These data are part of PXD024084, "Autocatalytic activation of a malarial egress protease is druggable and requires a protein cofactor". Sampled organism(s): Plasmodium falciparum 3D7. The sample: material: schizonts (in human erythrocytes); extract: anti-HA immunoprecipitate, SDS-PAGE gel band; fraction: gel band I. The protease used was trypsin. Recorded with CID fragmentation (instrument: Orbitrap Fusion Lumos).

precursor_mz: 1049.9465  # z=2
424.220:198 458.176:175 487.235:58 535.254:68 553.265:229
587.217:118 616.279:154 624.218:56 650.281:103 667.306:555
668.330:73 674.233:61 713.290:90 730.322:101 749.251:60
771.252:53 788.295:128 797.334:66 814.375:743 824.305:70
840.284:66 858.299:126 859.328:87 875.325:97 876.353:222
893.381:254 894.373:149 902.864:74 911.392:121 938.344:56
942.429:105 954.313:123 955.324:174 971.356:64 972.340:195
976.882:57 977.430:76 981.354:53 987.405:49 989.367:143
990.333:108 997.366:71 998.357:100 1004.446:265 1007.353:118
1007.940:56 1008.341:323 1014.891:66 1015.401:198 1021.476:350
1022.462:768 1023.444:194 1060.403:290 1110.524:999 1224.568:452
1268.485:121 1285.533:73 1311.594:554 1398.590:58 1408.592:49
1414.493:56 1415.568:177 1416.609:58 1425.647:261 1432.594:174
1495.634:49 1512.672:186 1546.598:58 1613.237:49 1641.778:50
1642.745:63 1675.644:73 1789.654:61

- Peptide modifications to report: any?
  Yes, report dioxidation on M3.

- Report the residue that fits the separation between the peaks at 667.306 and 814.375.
  The residue matching the gap of 147.069 is phenylalanine (F), residue mass 147.068.

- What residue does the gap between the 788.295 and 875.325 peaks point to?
  Observed difference: 87.030. Matching residue: serine (S). Residue mass: 87.032.

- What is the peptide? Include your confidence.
  - FFM(+31.99)ESNSNAPQFNENYK (highly likely)

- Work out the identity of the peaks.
  424.22,y3
553.27,y4
667.31,y5
814.38,y6
942.43,y7
1110.52,y9
1224.57,y10
1311.59,y11
1425.65,y12
1512.67,y13
902.86,y15(2+)
458.18,b3
587.22,b4
788.30,b6
875.33,b7
989.37,b8
1060.40,b9
1285.53,b11
1432.59,b12
535.25,y4-H2O
650.28,y5-NH3
1021.48,y8-H2O
1022.46,y8-NH3
1495.63,y13-NH3
894.37,y15-NH3(2+)
858.30,b7-NH3
971.36,b8-H2O
972.34,b8-NH3
1268.49,b11-NH3
1415.57,b12-NH3
487.24,internal PQFN
730.32,internal PQFNEN

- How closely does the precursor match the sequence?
  Calculated m/z: 1049.9442; error: +2.2 ppm.